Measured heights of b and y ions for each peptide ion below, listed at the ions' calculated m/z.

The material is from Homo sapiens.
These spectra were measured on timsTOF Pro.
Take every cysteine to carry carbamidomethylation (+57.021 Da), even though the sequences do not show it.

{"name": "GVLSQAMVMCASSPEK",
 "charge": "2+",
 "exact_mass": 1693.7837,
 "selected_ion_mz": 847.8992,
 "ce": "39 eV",
 "mz_values": [270.181, 357.213, 373.208, 460.240, 547.272, 556.309, 618.309, 687.349, 778.340, 786.418, 909.380, 1008.449, 1139.489, 1210.526, 1338.585, 1425.617],
 "intensity_values": [98, 60, 72, 68, 100, 50, 70, 41, 44, 56, 77, 68, 51, 72, 63, 23],
 "label": ["b3", "b4", "y3", "y4", "y5", "b6", "y6", "b7", "y7", "b8", "y8", "y9", "y10", "y11", "y12", "y13"]}

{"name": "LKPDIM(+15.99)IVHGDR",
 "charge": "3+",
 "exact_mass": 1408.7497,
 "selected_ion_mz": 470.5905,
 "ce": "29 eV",
 "mz_values": [242.186, 242.617, 290.146, 292.151, 484.226, 583.295, 584.793, 696.379, 714.385, 843.414, 956.498, 1071.525],
 "intensity_values": [99, 71, 41, 100, 36, 42, 71, 42, 56, 37, 41, 33],
 "label": ["b2", "y4 2+", "y2", "y5 2+", "y4", "y5", "y10 2+", "y6", "b6", "y7", "y8", "y9"]}

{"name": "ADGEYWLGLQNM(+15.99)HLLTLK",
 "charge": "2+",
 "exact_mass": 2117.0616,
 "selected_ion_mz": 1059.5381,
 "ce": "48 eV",
 "mz_values": [373.135, 474.329, 536.199, 587.413, 722.278, 724.472, 835.362, 871.507, 892.384, 985.550, 1005.468, 1113.609, 1133.526, 1226.693, 1283.714, 1396.798],
 "intensity_values": [59, 62, 84, 58, 55, 66, 100, 31, 53, 61, 61, 53, 37, 45, 73, 62],
 "label": ["b4", "y4", "b5", "y5", "b6", "y6", "b7", "y7", "b8", "y8", "b9", "y9", "b10", "y10", "y11", "y12"]}

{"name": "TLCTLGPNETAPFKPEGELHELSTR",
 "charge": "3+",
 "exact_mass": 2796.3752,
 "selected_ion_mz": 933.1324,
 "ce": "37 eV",
 "mz_values": [215.139, 363.199, 375.170, 521.270, 589.301, 605.325, 646.323, 743.376, 820.426, 1028.506, 1041.532, 1076.537, 1087.509, 1097.036, 1105.048, 1161.557, 1267.628, 1292.129],
 "intensity_values": [62, 46, 37, 98, 69, 37, 29, 83, 51, 41, 32, 100, 49, 59, 68, 52, 52, 40],
 "label": ["b2", "y3", "b3", "y9 2+", "b5", "y5", "b6", "b7", "y14 2+", "b19 2+", "y9", "y19 2+", "b10", "b20 2+", "y20 2+", "b21 2+", "y11", "y23 2+"]}

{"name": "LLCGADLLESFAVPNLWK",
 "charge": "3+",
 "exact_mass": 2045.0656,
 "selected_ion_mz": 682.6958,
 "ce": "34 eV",
 "mz_values": [333.192, 387.206, 444.228, 446.276, 630.292, 657.372, 743.376, 756.440, 827.477, 856.460, 966.998, 1061.578, 1190.620],
 "intensity_values": [100, 42, 13, 60, 45, 58, 55, 48, 45, 21, 83, 42, 43],
 "label": ["y2", "b3", "b4", "y3", "b6", "y5", "b7", "y6", "y7", "b8", "y17 2+", "y9", "y10"]}

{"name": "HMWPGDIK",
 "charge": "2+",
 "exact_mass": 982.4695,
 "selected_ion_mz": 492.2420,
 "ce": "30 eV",
 "mz_values": [269.107, 375.224, 455.186, 529.298, 715.377, 846.418],
 "intensity_values": [100, 83, 77, 94, 55, 46],
 "label": ["b2", "y3", "b3", "y5", "y6", "y7"]}